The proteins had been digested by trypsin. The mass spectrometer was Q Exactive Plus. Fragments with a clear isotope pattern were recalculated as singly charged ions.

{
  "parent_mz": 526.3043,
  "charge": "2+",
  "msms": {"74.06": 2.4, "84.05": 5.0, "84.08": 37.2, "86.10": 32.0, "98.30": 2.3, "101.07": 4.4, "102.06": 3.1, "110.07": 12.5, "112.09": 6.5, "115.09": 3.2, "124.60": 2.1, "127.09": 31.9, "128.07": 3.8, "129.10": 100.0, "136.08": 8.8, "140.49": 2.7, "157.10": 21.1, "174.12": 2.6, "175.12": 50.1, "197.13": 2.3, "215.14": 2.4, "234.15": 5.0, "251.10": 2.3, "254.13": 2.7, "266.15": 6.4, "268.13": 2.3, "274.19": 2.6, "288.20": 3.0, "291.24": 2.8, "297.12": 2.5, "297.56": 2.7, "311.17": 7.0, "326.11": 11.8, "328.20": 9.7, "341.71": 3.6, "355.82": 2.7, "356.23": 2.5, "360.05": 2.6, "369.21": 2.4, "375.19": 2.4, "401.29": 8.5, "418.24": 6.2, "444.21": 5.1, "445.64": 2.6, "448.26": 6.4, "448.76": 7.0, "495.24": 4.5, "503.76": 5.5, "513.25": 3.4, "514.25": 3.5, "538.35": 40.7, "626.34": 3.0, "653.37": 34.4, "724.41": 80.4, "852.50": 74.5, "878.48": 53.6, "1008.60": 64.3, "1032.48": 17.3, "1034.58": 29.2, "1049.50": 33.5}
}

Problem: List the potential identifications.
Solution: GVK[Carbamyl]ADHLIR, probability 90%

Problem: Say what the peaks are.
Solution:
y1: 175.12
y2: 288.20
y3: 401.29
y4: 538.35
y5: 653.37
y6: 724.41
y7^2: 448.26
b2: 157.10
b3: 328.20
y7-NH3: 878.48
b3-NH3: 311.17
a2: 129.10
immonium L/I: 86.10
immonium H: 110.07
immonium R-NH3: 112.09
y7^2 M+1: 448.76

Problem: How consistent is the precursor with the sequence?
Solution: The deviation from the calculated m/z of 526.3040 is +0.6 ppm.

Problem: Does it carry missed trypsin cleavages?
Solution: No missed cleavages.

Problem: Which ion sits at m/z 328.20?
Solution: m/z 328.20, ion b3, the first 3 residues (GVK), charge 1+.

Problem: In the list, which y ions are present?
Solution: y1, y2, y3, y4, y5, y6 and y7.